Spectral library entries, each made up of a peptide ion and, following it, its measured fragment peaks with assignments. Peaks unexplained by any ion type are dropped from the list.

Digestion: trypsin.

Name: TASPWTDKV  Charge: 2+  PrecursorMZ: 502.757
70.066 42 immonium P
72.081 85 immonium V
74.060 20 a1
84.081 39 immonium K-NH3
118.086 16 y1
145.097 79 a2
173.092 100 b2
260.123 15 b3
373.192 24 y6 2+
416.711 17 y7 2+
648.328 17 y5
745.383 27 y6
832.412 22 y7
Match probability: 98%

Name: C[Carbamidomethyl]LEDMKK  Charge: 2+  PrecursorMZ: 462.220
84.045 11 immonium E-H2O
84.081 43 immonium K-NH3
86.097 31 immonium L/I
101.108 3 immonium K
102.055 13 immonium E
104.053 16 immonium M
129.102 100 y1-H2O
130.086 24 y1-NH3
133.043 26 a1
147.113 44 y1
246.127 76 a2
274.123 14 b2
275.208 9 y2
403.164 4 b3
406.248 11 y3
453.214 9 precursor-H2O 2+
453.708 15 precursor-NH3 2+
518.192 6 b4
521.276 8 y4
632.303 8 y5-H2O
650.317 28 y5
Match probability: 99%